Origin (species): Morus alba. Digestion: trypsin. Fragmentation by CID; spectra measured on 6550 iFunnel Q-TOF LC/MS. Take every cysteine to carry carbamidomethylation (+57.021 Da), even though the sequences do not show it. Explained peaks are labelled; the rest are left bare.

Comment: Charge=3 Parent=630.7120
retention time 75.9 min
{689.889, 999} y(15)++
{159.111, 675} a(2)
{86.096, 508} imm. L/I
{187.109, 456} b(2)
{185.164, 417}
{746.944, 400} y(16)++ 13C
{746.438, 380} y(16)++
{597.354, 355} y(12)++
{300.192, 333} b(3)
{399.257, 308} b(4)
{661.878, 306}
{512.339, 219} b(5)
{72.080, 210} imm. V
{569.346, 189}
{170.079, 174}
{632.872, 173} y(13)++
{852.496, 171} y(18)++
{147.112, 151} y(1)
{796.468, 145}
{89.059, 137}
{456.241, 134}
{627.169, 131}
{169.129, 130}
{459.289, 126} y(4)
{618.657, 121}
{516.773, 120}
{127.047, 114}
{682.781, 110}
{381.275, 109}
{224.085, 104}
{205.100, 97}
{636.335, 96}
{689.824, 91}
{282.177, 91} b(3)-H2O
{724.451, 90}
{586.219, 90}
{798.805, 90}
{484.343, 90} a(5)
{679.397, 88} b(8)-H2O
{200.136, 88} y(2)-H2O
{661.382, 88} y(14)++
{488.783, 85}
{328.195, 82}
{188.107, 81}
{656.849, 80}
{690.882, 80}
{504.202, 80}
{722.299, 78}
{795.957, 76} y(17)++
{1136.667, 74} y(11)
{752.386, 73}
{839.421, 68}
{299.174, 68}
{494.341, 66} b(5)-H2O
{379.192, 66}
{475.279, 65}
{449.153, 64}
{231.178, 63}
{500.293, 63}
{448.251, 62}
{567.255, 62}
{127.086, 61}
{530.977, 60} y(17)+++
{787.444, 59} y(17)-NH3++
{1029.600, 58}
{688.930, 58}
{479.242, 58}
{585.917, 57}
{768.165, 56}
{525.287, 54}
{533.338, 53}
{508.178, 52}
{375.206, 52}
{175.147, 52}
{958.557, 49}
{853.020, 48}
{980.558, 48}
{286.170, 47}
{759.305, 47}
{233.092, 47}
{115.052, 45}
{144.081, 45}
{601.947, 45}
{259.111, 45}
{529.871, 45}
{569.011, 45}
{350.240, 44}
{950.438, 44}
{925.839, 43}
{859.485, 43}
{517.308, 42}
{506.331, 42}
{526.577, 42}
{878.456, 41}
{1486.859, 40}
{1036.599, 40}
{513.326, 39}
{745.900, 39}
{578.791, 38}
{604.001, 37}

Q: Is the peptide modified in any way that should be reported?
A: No modifications to list.

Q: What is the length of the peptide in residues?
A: Length: 20 residues.

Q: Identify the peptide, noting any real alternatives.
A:
  SVLVLGGAGGVGTHIIQLAK, almost certain, 99%